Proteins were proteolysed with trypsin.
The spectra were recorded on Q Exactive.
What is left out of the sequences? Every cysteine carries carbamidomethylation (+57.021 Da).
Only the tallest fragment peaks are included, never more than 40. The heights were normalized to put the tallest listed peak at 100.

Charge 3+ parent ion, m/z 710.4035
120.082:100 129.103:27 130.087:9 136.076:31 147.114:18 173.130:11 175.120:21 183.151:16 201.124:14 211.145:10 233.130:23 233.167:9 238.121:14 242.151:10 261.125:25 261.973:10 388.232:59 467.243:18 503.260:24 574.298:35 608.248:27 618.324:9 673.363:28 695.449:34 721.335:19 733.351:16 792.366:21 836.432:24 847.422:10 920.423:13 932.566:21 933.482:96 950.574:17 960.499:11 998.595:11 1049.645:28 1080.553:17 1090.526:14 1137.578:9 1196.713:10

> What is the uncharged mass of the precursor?
Taking the proton mass 1.00728 off the m/z and then multiplying by 3 gives 2128.189 Da.

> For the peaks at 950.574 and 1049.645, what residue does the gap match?
Peak-to-peak difference 99.071; matches valine (V), residue mass 99.068.

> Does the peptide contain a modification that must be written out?
Yes, this peptide has deamidation on N17.

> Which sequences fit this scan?
KPIVVSAPASVFPYVAN[Deamidated]GGVR
Conf.: firm, 99%
Next best: -

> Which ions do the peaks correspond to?
120.082 F immonium | 136.076 Y immonium | 175.120 y1 | 211.145 b4-NH3++ | 233.130 internal PY-CO | 261.125 internal PY | 388.232 y4 | 467.243 y9++ | 503.260 y5 | 574.298 y6 | 673.363 y7 | 695.449 b7 | 836.432 y8 | 932.566 b10-H2O | 933.482 y9 | 950.574 b10 | 1049.645 b11 | 1080.553 y10 | 1196.713 b12

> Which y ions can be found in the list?
y1, y4, y5, y6, y7, y8, y9 and y10.